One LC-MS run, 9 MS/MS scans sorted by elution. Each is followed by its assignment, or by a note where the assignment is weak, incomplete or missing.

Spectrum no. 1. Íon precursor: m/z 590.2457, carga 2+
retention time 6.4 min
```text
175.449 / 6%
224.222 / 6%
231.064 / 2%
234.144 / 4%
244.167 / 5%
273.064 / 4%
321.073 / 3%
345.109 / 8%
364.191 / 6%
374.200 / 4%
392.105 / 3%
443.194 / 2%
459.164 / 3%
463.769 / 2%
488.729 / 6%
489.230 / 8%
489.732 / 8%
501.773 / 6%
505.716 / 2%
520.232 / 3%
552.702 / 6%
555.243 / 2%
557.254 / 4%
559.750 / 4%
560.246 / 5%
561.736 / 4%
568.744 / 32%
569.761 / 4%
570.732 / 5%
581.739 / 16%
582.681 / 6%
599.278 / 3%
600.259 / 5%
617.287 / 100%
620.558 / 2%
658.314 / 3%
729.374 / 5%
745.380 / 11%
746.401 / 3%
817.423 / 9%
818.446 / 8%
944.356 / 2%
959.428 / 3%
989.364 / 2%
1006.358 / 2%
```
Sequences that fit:
  (+43.01)-C(+57.02)C(+57.02)AKPESER (strong, 90%)
Peak identities: y4+ 520.232; y5+ 617.287; y6+ 745.380; y8++ 488.729; y5-H2O+ 599.278; y5-NH3+ 600.259; y6-H2O++ 364.191; y8-NH3+ 959.428; prec-NH3++ 581.739

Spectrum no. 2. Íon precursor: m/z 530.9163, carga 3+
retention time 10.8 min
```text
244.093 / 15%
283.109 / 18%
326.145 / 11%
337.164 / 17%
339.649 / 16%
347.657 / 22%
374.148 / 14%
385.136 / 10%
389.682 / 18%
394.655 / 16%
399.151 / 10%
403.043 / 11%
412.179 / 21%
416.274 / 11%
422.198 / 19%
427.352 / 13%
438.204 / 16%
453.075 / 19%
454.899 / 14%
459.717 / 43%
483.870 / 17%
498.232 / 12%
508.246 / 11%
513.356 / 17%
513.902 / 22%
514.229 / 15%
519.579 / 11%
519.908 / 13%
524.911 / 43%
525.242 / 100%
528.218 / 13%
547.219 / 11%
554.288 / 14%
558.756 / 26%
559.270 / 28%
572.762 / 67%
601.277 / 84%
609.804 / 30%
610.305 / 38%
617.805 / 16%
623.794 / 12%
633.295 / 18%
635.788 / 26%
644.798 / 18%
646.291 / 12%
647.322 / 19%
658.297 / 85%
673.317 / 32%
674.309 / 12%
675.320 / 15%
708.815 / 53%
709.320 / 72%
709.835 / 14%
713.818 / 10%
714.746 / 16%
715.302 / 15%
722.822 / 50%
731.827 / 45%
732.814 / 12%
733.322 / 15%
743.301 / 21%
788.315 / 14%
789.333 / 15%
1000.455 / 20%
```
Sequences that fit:
  C(+39.99)RGYREIPEGNEK (moderate, 70%)
Peak identities: y6+ 673.317; y6++ 337.164; y10++ 617.805; b7++ 459.717; b8++ 508.246; b9++ 572.762; b10++ 601.277; b11++ 658.297; b12++ 722.822; b6-NH3+ 788.315; b6-NH3++ 394.655; b12-H2O++ 713.818; prec-H2O+++ 524.911; prec-NH3+++ 525.242

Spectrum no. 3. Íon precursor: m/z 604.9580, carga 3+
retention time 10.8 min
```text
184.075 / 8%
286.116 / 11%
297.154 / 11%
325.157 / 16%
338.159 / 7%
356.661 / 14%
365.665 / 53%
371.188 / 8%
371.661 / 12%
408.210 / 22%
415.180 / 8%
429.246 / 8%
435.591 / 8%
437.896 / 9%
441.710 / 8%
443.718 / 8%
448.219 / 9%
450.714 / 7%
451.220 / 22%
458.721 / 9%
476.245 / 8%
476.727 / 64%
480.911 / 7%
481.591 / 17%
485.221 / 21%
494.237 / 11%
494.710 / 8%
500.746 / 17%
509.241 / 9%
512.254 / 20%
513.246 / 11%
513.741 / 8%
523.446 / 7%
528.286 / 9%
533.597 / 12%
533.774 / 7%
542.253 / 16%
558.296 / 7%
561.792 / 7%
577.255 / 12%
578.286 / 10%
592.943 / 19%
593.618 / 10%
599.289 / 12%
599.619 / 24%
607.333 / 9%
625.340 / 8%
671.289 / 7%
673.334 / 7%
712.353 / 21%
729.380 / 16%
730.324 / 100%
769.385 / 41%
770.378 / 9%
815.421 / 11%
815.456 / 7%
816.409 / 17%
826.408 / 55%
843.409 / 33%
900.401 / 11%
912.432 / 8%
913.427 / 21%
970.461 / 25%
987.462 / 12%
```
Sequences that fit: no reliable match

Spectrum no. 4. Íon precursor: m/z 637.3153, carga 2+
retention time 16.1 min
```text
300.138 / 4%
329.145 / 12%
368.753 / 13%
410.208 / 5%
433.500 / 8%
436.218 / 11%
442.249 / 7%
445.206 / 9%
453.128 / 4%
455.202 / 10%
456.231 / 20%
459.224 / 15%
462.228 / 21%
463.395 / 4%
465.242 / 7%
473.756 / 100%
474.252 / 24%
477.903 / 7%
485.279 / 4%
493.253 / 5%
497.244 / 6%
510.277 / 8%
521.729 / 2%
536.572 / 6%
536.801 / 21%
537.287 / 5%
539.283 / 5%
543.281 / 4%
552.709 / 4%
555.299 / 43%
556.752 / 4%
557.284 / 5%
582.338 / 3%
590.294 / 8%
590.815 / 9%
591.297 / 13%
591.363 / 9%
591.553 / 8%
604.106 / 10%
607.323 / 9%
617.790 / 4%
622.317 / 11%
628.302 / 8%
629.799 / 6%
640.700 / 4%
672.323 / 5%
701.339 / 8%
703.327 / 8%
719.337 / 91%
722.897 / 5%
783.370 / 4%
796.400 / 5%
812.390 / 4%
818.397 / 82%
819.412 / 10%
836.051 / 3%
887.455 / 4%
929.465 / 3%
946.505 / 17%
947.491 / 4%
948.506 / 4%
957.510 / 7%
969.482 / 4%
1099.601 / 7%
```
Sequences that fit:
  C(+39.99)AIKVEQSAER (moderate, 70%)
Peak identities: y4+ 462.228; y5+ 590.294; y6+ 719.337; y7+ 818.397; y8+ 946.505; y8++ 473.756; b4+ 456.231; b5+ 555.299; b7+ 812.390; y4-NH3+ 445.206; y8-NH3+ 929.465; y8-NH3++ 465.242; b5-H2O+ 537.287; a3+ 300.138; prec-H2O++ 628.302; internal KVEQ 485.279

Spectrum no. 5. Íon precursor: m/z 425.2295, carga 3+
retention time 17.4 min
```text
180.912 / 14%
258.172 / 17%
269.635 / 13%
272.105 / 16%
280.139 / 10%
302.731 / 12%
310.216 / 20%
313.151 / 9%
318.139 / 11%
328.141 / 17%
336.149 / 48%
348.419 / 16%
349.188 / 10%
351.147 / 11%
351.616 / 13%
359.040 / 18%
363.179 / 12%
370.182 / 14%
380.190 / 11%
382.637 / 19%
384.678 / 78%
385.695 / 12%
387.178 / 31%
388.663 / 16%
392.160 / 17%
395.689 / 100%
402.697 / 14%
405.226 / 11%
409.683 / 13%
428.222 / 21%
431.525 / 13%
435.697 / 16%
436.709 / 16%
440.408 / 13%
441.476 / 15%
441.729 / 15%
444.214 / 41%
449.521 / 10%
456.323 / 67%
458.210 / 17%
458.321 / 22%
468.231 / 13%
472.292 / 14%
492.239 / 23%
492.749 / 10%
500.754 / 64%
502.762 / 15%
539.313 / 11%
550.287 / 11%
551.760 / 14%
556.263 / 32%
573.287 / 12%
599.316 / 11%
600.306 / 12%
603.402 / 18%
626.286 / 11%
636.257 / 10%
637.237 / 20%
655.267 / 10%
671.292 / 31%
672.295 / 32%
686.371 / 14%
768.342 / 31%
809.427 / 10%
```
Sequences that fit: none found

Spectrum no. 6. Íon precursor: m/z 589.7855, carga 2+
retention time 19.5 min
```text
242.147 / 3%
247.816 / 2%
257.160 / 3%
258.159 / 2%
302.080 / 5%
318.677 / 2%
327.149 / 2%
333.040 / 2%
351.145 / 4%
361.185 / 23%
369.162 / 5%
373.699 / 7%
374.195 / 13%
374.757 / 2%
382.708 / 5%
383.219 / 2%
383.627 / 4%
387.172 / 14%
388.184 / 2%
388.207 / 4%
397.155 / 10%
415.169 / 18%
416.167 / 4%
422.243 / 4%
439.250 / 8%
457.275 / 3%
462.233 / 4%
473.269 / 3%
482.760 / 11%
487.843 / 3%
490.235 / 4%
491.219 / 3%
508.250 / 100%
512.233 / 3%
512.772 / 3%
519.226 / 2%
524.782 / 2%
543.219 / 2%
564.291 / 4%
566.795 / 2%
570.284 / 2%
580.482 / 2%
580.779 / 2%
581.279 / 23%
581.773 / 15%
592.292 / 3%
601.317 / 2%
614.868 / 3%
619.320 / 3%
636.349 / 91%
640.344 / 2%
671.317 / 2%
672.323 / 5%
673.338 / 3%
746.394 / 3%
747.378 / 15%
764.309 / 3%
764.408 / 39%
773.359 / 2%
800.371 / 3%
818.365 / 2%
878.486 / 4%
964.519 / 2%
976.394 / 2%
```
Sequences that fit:
  C(+39.99)ASIQKFGER (weak, 60%)
  C(+39.99)ASLQKFGER (very weak, 15%)
Peak identities, assuming the first: y3+ 361.185; y4+ 508.250; y5+ 636.349; y5++ 318.677; y6+ 764.408; y6++ 382.708; y7++ 439.250; y8+ 964.519; y8++ 482.760; b3+ 302.080; b4+ 415.169; b5+ 543.219; b6+ 671.317; y4-H2O+ 490.235; y4-NH3+ 491.219; y5-NH3+ 619.320; y6-H2O+ 746.394; y6-NH3+ 747.378; y6-H2O++ 373.699; y6-NH3++ 374.195; b4-H2O+ 397.155; b7-H2O+ 800.371; a4+ 387.172; prec-H2O++ 580.779; prec-NH3++ 581.279; internal QK 257.160; internal SIQK 457.275; internal KFGE 462.233

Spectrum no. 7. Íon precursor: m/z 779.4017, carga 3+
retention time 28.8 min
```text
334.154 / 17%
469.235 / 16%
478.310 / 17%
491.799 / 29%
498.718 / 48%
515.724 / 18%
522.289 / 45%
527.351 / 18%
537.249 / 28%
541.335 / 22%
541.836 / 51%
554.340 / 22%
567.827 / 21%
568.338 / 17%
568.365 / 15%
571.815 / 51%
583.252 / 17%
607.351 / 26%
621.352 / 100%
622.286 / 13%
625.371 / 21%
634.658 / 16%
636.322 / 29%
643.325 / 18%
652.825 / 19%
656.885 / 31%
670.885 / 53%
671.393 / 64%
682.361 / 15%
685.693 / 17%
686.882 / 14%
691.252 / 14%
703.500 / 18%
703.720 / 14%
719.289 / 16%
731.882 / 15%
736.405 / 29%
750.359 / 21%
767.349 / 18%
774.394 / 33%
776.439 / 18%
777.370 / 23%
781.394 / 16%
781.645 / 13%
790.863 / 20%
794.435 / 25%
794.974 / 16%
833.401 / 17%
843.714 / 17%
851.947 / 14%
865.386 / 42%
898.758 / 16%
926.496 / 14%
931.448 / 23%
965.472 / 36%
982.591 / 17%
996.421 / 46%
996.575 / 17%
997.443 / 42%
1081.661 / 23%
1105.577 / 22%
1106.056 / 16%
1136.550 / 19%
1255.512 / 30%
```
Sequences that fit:
  KLEDGKLVVVC(+57.02)VMN(+0.98)NVTC(+57.02)TR (moderate, 80%)
  KLEDGKLVVVC(+57.02)VMNN(+0.98)VTC(+57.02)TR (very weak, 10%)
Peak identities, assuming the first: y4+ 537.249; y5+ 636.322; y6+ 750.359; y7+ 865.386; y8+ 996.421; y8++ 498.718; y10+ 1255.512; y14++ 833.401; b9+ 982.591; b9++ 491.799; b10+ 1081.661; b10++ 541.335; b11++ 621.352; b12++ 670.885; b13++ 736.405; b4-NH3+ 469.235; b12++ M+1 671.393

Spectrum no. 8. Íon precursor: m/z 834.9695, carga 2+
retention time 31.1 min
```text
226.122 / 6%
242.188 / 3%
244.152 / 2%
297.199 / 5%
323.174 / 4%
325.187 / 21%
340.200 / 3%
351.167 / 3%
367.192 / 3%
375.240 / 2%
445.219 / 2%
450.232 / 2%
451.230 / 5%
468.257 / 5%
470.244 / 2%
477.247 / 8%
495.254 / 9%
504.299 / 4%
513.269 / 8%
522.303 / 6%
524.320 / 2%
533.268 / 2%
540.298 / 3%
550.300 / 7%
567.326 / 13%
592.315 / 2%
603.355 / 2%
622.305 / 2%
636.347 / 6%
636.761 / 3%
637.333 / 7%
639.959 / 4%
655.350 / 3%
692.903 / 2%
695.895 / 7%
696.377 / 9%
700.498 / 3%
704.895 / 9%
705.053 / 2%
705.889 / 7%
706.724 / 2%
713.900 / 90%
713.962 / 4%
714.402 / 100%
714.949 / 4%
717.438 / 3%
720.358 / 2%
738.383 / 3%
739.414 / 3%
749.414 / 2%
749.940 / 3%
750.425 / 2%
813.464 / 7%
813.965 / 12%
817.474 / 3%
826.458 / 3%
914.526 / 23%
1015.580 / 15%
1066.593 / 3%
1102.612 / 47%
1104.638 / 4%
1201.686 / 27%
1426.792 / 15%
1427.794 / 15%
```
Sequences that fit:
  K(+43.01)APQVSTPTLVEISR (weak, 55%)
  (+43.01)-KAPQVSTPTLVEISR (very weak, 30%)
Peak identities, assuming the first: y3+ 375.240; y5+ 603.355; y7+ 817.474; y8+ 914.526; y9+ 1015.580; y10+ 1102.612; y11+ 1201.686; y13+ 1426.792; y13++ 713.900; y14++ 749.414; b3+ 340.200; b4+ 468.257; b5+ 567.326; b9++ 477.247; b10+ 1066.593; y13-H2O++ 704.895; b2-NH3+ 226.122; b3-NH3+ 323.174; b4-NH3+ 451.230; b5-NH3+ 550.300; b6-H2O+ 636.347; b6-NH3+ 637.333; b7-NH3+ 738.383; b13-NH3++ 695.895; prec-NH3++ 826.458; internal PQV 325.187; internal PQVST 513.269; y13++ M+1 714.402; y13+ M+1 1427.794

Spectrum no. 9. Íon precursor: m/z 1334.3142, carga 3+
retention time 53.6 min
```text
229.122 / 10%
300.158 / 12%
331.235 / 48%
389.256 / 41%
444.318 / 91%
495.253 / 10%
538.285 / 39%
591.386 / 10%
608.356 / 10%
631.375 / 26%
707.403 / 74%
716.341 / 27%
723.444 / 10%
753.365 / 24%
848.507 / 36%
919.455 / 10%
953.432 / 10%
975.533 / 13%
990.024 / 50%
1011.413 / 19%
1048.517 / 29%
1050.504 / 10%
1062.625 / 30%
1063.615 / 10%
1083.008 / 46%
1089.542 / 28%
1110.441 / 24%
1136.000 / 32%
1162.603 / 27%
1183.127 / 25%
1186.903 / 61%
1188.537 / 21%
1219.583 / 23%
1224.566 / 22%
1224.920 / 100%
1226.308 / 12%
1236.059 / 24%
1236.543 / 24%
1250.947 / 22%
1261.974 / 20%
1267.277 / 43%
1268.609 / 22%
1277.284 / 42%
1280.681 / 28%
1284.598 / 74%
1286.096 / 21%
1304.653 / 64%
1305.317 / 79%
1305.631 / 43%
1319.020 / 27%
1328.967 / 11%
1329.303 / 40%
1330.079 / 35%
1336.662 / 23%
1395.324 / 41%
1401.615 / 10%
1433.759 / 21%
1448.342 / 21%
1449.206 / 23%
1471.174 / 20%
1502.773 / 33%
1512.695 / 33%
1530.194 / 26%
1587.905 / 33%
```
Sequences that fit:
  ATPPQIVNGDQYC(+57.02)GDYELFVEAVEQNTLQEFLKLA as its M+1 isotope (weak, 45%)
  ATPPQIVN(+0.98)GDQYC(+57.02)GDYELFVEAVEQNTLQEFLKLA (very weak, 35%)
Peak identities, assuming the first: y3+ 331.235; y4+ 444.318; y5+ 591.386; y9+ 1062.625; y12+ 1433.759; y17++ 990.024; b5+ 495.253; b7+ 707.403; b12+ 1284.598; internal FLK 389.256

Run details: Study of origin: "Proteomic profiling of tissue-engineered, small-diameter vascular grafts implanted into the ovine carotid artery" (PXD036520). The analysed material came from Ovis aries. Proteomic profiling of biodegradable small-diameter tissue-engineered vascular grafts explanted from the sheep carotid artery after long-term implantation, to find molecular signatures of graft remodelling or failure. Grafts are compared with intact contralateral carotid arteries from the same animals. Proteins were subjected to digestion with trypsin. The mass spectrometer was timsTOF Pro.